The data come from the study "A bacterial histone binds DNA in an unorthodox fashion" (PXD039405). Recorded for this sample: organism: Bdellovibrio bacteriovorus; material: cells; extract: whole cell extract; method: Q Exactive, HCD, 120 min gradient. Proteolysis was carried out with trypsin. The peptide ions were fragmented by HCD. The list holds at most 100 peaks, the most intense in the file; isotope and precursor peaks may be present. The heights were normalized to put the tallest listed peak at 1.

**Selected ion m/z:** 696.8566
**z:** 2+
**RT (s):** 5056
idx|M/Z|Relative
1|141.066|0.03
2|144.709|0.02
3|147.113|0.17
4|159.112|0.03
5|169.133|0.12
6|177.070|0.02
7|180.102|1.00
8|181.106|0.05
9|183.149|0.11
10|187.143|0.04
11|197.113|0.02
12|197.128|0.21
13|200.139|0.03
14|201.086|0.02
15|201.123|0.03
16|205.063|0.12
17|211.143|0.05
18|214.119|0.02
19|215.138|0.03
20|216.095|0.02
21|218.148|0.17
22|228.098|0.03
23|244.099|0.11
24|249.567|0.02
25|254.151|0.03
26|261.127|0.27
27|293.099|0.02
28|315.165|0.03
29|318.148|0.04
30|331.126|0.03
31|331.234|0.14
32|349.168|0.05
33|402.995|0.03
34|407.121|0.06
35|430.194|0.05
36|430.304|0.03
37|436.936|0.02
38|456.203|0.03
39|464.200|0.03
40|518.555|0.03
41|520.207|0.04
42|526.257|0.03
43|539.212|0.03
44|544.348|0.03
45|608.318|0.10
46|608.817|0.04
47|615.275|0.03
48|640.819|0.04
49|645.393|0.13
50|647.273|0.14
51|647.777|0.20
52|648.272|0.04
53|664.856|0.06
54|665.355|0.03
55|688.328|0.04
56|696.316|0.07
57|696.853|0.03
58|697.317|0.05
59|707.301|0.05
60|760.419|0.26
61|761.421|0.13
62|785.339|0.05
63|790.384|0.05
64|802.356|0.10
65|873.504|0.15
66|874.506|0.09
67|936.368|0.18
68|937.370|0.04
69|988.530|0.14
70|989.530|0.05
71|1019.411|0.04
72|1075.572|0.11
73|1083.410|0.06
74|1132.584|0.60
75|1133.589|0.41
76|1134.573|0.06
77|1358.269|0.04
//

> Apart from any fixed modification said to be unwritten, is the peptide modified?
Yes, report oxidation on M2.

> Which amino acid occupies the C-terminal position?
Lysine, i.e. K.

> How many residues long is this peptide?
Peptide length = 13 residues.

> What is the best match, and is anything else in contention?
* IM(+15.99)GSDIDTNVLAK: 99%

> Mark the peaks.
y1	147.113
b2-CH4SO	197.128
y2-H2O	200.139
y2-NH3	201.123
y2	218.148
b3-CH4SO	254.151
b2	261.127
internal TNV	315.165
b3	318.148
internal DTN	331.126
y3	331.234
internal M(+15.99)GSD	407.121
internal DTNV	430.194
y4	430.304
b5	520.207
y5	544.348
b6-H2O	615.275
y6	645.393
p-CH4SO++	664.856
p-CH4SO++ iso1	665.355
p++	696.853
y7	760.419
y7 iso1	761.421
y8	873.504
y8 iso1	874.506
y9	988.530
y9 iso1	989.530
y10	1075.572
y11	1132.584
y11 iso1	1133.589

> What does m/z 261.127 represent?
It is b2 at m/z 261.127: the first 2 residues (IM), charge 1+.

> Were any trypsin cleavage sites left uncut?
No, none.

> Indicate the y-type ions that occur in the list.
y1, y2, y3, y4, y5, y6, y7, y8, y9, y10 and y11.

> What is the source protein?
protein-glutamate O-methyltransferase (cheR, Q6MJE8, Bdellovibrio bacteriovorus), residues 141 to 153.